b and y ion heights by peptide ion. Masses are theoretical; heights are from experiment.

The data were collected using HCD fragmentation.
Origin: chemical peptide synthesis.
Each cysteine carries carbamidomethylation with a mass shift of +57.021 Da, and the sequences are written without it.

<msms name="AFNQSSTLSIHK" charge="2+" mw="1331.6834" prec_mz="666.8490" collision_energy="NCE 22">
<masses>147.11 219.11 284.17 333.16 484.29 548.25 557.80 631.33 698.42 785.45 849.41 872.48 1000.54 1114.59 1186.59</masses>
<heights>0.19 0.10 0.20 0.08 0.18 0.08 1.00 0.21 0.09 0.28 0.09 0.67 0.31 0.32 0.10</heights>
<assignment>"y1" "b2" "y2" "b3" "y4" "b5" "y10^2" "y11^2" "y6" "y7" "b8" "y8" "y9" "y10" "b11"</assignment>
</msms>

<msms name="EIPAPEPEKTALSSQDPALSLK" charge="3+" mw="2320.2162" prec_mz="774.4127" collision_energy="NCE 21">
<masses>243.13 347.23 628.40 638.84 682.36 743.43 842.96 871.49 956.01 958.52 991.51 1040.05 1045.55</masses>
<heights>0.20 0.03 0.10 0.03 0.07 0.10 0.20 0.10 0.87 0.10 0.10 1.00 0.17</heights>
<assignment>"b2" "y3" "y6" "b12^2" "b13^2" "y7" "y16^2" "y8" "y18^2" "y9" "b9" "y20^2" "y10"</assignment>
</msms>

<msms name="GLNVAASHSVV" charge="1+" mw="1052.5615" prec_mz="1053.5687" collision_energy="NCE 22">
<masses>441.25 528.28 599.31 613.33 670.35 750.39 837.42 883.46 936.49</masses>
<heights>0.35 0.29 0.20 0.05 0.11 0.45 0.59 0.07 1.00</heights>
<assignment>"y4" "y5" "y6" "b7" "y7" "b8" "b9" "y9" "b10"</assignment>
</msms>

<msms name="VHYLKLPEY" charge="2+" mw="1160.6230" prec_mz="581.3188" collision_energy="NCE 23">
<masses>182.08 237.13 400.20 408.18 426.26 490.78 513.28 521.26 531.78 641.38 649.36 754.46 762.44 851.51 925.50 980.56</masses>
<heights>0.08 0.97 0.24 0.33 0.04 0.34 0.07 0.09 0.66 0.05 0.09 0.23 0.22 0.01 1.00 0.05</heights>
<assignment>"y1" "b2" "b3" "y3" "b7^2" "b8^2" "b4" "y4" "y8^2" "b5" "y5" "b6" "y6" "b7" "y7" "b8"</assignment>
</msms>

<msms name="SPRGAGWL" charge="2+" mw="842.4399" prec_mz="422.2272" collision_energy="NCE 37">
<masses>132.10 185.09 318.18 341.19 356.68 398.21 469.25 526.27 659.36 712.35 756.42</masses>
<heights>0.75 0.03 0.01 0.13 0.02 0.06 0.15 1.00 0.01 0.21 0.02</heights>
<assignment>"y1" "b2" "y2" "b3" "b7^2" "b4" "b5" "b6" "y6" "b7" "y7"</assignment>
</msms>

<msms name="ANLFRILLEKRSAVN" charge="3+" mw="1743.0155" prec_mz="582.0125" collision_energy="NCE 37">
<masses>133.06 186.09 232.13 299.17 301.67 337.70 358.22 402.22 414.76 446.24 458.76 546.30 602.34 649.90 674.39 677.92 715.42 721.44 723.43 756.95 779.98 803.44 806.49 828.51 837.00 916.52 941.59 1029.61 1070.64 1142.69 1198.73</masses>
<heights>1.00 0.88 0.06 0.11 0.13 0.07 0.06 0.03 0.01 0.01 0.02 0.11 0.35 0.10 0.39 0.08 0.69 0.15 0.69 0.52 0.70 0.36 0.23 0.59 0.36 0.25 0.10 0.06 0.13 0.06 0.02</heights>
<assignment>"y1" "b2" "y2" "b3" "b5^2" "y6^2" "b6^2" "y7^2" "b7^2" "b4" "y8^2" "y5" "b5" "y11^2" "y6" "b11^2" "b6" "b12^2" "y12^2" "b13^2" "y13^2" "y7" "b14^2" "b7" "y14^2" "y8" "b8" "y9" "b9" "y10" "b10"</assignment>
</msms>

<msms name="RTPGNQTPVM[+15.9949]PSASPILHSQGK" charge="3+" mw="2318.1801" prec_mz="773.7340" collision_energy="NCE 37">
<masses>147.11 204.13 258.16 263.64 327.67 332.19 378.19 412.23 419.22 426.72 440.26 476.25 526.27 549.77 556.28 611.33 654.33 669.37 755.38 782.45 879.50 951.50 966.54 1037.57 1098.54 1124.61 1221.66</masses>
<heights>0.12 0.12 0.18 0.05 0.13 0.12 0.26 0.08 0.36 0.10 0.08 0.10 0.19 0.04 0.50 0.07 0.32 0.38 1.00 0.07 0.51 0.54 0.23 0.14 0.26 0.12 0.63</heights>
<assignment>"y1" "y2" "b2" "b5^2" "b6^2" "y3" "b7^2" "b4" "y4" "b8^2" "y8^2" "b9^2" "b5" "b10^2" "y5" "y12^2" "b6" "y6" "b7" "y7" "y8" "b9" "y9" "y10" "b10" "y11" "y12"</assignment>
</msms>

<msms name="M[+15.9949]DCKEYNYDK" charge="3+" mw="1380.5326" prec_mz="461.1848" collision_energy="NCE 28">
<masses>147.11 213.11 262.14 263.07 270.13 276.10 340.62 351.66 422.15 423.10 425.20 479.18 480.23 539.25 560.24 617.76 680.24 702.31 831.35 843.30 957.34 959.45</masses>
<heights>0.55 0.07 0.53 0.19 0.06 0.03 0.11 0.11 0.10 0.12 0.95 0.05 0.27 0.93 1.00 0.74 0.20 0.49 0.26 0.05 0.04 0.05</heights>
<assignment>"y1" "y3^2" "y2" "b2" "y4^2" "b4^2" "b5^2" "y5^2" "b6^2" "b3" "y3" "b7^2" "y7^2" "y4" "y8^2" "y9^2" "b5" "y5" "y6" "b6" "b7" "y7"</assignment>
</msms>

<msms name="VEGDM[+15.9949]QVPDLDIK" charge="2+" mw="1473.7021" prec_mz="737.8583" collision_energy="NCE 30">
<masses>147.11 229.12 260.20 286.14 375.22 401.17 488.31 537.78 548.20 603.33 623.80 676.26 688.32 700.39 775.33 799.46 927.51 1074.55 1189.58 1246.60</masses>
<heights>0.08 0.13 0.16 0.03 0.08 0.04 0.10 0.03 0.03 0.03 0.02 0.08 0.02 1.00 0.11 0.19 0.07 0.05 0.02 0.11</heights>
<assignment>"y1" "b2" "y2" "b3" "y3" "b4" "y4" "y9^2" "b5" "y5" "y11^2" "b6" "y12^2" "y6" "b7" "y7" "y8" "y9" "y10" "y11"</assignment>
</msms>

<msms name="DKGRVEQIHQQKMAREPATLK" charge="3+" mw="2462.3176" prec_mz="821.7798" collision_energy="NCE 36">
<masses>147.11 244.13 260.20 361.24 407.21 432.28 457.25 463.76 529.33 532.29 572.83 596.32 636.86 658.38 660.34 685.36 700.89 724.39 769.42 789.91 813.42 825.43 885.52 889.99 903.48 926.51 954.51 968.00 1016.56 1052.05 1063.56 1102.57 1110.61 1144.65 1159.11 1191.62 1272.71 1400.77</masses>
<heights>1.00 0.04 0.53 0.27 0.13 0.04 0.11 0.07 0.36 0.79 0.06 0.70 0.06 0.10 0.31 0.26 0.23 0.28 0.29 0.10 0.43 0.11 0.22 0.07 0.16 0.52 0.22 0.26 0.52 0.17 0.49 0.29 0.07 0.44 0.20 0.09 0.26 0.13</heights>
<assignment>"y1" "b2" "y2" "y3" "b7^2" "y4" "b4" "b8^2" "y5" "b9^2" "y10^2" "b10^2" "y11^2" "y6" "b11^2" "b6" "y12^2" "b12^2" "y13^2" "b13^2" "b7" "b14^2" "y8" "y15^2" "b15^2" "b8" "y16^2" "b16^2" "y9" "b18^2" "b9" "b19^2" "y19^2" "y10" "b20^2" "b10" "y11" "y12"</assignment>
</msms>

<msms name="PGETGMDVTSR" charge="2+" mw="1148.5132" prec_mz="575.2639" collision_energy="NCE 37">
<masses>155.08 175.12 262.15 284.12 363.20 385.17 462.27 577.29 708.33 765.36 866.40 995.45 1052.47</masses>
<heights>0.59 0.43 0.05 0.41 0.15 0.05 0.62 0.25 0.09 0.56 0.60 0.23 1.00</heights>
<assignment>"b2" "y1" "y2" "b3" "y3" "b4" "y4" "y5" "y6" "y7" "y8" "y9" "y10"</assignment>
</msms>